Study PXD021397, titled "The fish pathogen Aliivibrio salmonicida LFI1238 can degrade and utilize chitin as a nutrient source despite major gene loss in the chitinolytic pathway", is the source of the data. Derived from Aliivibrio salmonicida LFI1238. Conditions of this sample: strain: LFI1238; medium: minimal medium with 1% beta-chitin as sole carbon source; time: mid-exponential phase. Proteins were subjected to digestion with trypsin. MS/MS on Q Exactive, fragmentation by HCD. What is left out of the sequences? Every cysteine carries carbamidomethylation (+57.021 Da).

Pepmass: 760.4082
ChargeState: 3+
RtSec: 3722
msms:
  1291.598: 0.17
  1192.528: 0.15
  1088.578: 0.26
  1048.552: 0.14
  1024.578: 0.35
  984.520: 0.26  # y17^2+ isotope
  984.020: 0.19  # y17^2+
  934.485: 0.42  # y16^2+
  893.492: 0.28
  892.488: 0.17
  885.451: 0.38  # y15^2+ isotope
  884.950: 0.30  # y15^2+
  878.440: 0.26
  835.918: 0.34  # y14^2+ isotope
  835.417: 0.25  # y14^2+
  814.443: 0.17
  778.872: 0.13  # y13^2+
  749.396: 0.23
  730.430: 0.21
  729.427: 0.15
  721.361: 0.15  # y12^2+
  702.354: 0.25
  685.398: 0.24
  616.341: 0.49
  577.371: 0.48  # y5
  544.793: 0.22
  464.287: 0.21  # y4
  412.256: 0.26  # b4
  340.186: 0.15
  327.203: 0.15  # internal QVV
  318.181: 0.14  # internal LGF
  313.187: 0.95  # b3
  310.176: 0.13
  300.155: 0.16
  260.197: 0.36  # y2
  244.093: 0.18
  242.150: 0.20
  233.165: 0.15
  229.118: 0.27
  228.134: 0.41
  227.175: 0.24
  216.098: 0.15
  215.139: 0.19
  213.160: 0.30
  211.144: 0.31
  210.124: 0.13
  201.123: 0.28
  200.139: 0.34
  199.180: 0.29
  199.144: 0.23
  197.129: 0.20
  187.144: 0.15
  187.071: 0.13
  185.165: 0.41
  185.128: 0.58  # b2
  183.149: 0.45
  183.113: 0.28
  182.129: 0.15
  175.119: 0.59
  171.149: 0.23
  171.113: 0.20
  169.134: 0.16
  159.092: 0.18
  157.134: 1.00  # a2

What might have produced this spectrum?
1. AIQVVVLDEADRMFDLGFIK | 0.99

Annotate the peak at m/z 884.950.
The annotation at m/z 884.950 is y15^2+, which stands for the last 15 residues (VLDEADRMFDLGFIK), charge 2+.

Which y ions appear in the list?
y2, y4, y5, y12, y13, y14, y15, y16 and y17.